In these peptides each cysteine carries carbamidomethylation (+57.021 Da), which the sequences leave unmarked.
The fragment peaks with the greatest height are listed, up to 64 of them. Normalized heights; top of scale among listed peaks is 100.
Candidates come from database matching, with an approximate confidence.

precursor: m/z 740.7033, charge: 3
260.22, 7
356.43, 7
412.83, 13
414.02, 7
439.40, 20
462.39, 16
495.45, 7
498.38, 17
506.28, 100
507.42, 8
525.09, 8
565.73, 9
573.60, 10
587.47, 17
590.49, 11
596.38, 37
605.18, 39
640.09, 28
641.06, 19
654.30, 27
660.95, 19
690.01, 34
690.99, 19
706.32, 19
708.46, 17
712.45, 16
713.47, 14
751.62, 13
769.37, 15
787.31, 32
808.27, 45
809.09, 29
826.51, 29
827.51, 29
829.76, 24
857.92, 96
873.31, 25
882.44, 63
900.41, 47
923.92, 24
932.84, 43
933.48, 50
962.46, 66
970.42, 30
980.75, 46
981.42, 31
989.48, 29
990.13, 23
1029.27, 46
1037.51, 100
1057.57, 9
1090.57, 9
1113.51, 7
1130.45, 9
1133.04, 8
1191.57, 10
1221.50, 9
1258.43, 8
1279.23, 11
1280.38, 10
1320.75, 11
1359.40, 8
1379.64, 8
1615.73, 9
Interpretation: EIITSNEIETQDELVDMLK
Probability correct: 99%
Formula: C94H158N22O37S
Precursor mass error: +0.1 ppm
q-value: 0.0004
Taxon: Bacillus subtilis
Neutral mass: 2219.088 Da
Order not shown by the fragments: E1-I2, T4-E7, D12-E13, D16-M17
Assignments: 260.22 y2 | 506.28 y4 | 507.42 y4 isotope | 565.73 b10 2+ | 587.47 y10-H2O 2+ | 596.38 y10 2+ | 605.18 y5 | 660.95 y11 2+ | 708.46 y12-H2O 2+ | 751.62 b13 2+ | 769.37 b7-H2O | 787.31 b7 | 808.27 b14 2+ | 857.92 b15 2+ | 873.31 y15-H2O 2+ | 882.44 y15 2+ or b8-H2O | 900.41 b8 | 923.92 y16-H2O 2+ | 932.84 y16 2+ | 962.46 y8 | 980.75 b17 2+ | 989.48 y17 2+ | 1037.51 b18 2+ | 1090.57 y9 | 1113.51 b10-NH3 | 1130.45 b10 | 1191.57 y10 | 1258.43 b11 | 1615.73 b14

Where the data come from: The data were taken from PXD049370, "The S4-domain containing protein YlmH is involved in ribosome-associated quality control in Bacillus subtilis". Origin (species): Bacillus subtilis subsp. subtilis str. 168. Sample details: strain: 168; material: cells; medium: LB; extract: anti-FLAG affinity pull-down, in-gel tryptic digest. The enzyme used for digestion was trypsin. The data come from Q Exactive Plus. Low-resolution MS/MS; allow 0.5 m/z on fragment masses.